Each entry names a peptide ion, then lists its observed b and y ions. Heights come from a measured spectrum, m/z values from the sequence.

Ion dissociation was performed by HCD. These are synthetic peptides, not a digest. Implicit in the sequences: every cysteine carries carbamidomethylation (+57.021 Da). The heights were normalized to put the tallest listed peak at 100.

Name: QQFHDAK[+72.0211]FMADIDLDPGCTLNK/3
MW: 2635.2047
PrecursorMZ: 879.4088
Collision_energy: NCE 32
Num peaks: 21
131.081 4 y2++
147.113 100 y1
261.156 46 y2
364.162 4 b6++
404.193 4 b3
464.220 12 b7++
475.287 21 y4
537.754 51 b8++
566.769 2 y10++
635.318 13 y5
692.340 4 y6
727.316 31 b6
789.392 40 y7
810.362 15 b13++
904.419 15 y8
924.417 2 b15++
927.432 54 b7
1074.500 34 b8
1132.530 12 y10
1205.541 4 b9
1276.578 14 b10

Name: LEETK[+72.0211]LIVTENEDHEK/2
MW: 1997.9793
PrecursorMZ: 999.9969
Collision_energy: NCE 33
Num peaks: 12
147.113 21 y1
243.134 9 b2
276.155 5 y2
372.177 3 b3
413.214 10 y3
528.241 16 y4
657.284 6 y5
771.327 4 y6
786.424 4 b6
899.508 3 b7
1228.667 100 b10
1471.753 29 b12

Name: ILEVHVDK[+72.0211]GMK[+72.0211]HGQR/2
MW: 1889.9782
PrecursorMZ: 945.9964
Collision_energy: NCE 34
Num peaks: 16
175.119 39 y1
227.175 35 b2
356.218 49 b3
360.199 25 y3
497.258 24 y4
592.345 30 b5
691.414 12 b6
697.374 24 y5
718.857 70 y11++
768.391 25 y12++
885.436 49 y7
1085.552 64 y8
1200.579 100 y9
1299.647 89 y10
1436.706 69 y11
1535.775 11 y12

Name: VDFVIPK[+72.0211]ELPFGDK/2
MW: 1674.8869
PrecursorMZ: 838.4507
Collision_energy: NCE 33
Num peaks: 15
147.113 7 y1
215.103 12 b2
319.161 6 y3
362.171 83 b3
461.239 21 b4
466.230 3 y4
551.793 30 y9++
563.282 58 y5
608.335 2 y10++
676.366 14 y6
805.409 8 y7
1005.525 7 y8
1102.578 100 y9
1215.662 18 y10
1314.730 2 y11

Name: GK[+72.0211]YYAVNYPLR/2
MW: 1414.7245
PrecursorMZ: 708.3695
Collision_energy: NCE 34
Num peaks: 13
175.119 18 y1
258.145 100 b2
288.203 2 y2
385.256 27 y3
421.208 31 b3
548.319 15 y4
584.271 1 b4
655.309 2 b5
662.362 33 y5
761.430 36 y6
832.468 67 y7
995.531 86 y8
1158.594 99 y9

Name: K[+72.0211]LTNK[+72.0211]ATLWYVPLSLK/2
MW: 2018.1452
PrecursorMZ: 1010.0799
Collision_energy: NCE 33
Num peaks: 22
147.113 10 y1
260.197 5 y2
314.207 19 b2
347.229 19 y3
415.255 18 b3
460.313 3 y4
529.298 9 b4
557.366 100 y5
656.434 16 y6
729.414 10 b5
800.451 4 b6
819.497 12 y7
901.499 1 b7
1005.577 13 y8
1014.583 1 b8
1118.661 5 y9
1200.662 1 b9
1219.708 8 y10
1290.746 7 y11
1490.862 1 y12
1604.905 1 y13
1705.952 1 y14